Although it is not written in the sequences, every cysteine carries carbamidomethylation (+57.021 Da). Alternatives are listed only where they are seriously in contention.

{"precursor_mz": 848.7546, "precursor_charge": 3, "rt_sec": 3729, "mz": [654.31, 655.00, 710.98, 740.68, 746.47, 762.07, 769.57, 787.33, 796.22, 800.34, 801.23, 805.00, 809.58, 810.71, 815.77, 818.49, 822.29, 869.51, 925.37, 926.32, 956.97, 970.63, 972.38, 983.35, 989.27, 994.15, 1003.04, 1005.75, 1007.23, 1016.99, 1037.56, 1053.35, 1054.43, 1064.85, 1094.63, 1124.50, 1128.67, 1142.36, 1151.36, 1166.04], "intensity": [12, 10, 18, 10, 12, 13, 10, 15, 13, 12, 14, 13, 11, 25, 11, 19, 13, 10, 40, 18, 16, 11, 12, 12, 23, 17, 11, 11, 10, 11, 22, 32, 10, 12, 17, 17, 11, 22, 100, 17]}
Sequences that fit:
  NLDLKGDLYM[+15.9949]AGLAQGM[+15.9949]YSNLPK, 0.90
Modifications: oxidation on M10 and oxidation on M17
Formula: C111H178N28O36S2
Share of listed intensity explained: 51%
Bonds covered: 9 of 22
Neutral mass: 2543.242 Da
Identified fragments: 925.37 = y8, 1053.35 = y9, 1124.50 = y10, 869.51 = b8, 654.31 = b12^2+, 710.98 = b13^2+, 746.47 = b14^2+, 994.15 = b18^2+, 1037.56 = b19^2+, 1094.63 = b20^2+, 1151.36 = b21^2+, 810.71 = b15^2+ or y22^3+, 926.32 = y8 isotope, 1054.43 = y9 isotope

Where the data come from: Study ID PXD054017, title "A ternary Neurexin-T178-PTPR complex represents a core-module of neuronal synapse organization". The study covers Mus musculus and Rattus norvegicus. The sample: material: brain membrane fraction; treatment: affinity purification with anti-NRX3; method: Orbitrap Elite, CID top10. Digestion enzyme: trypsin. Fragment masses are of low resolution, good to about 0.5 m/z.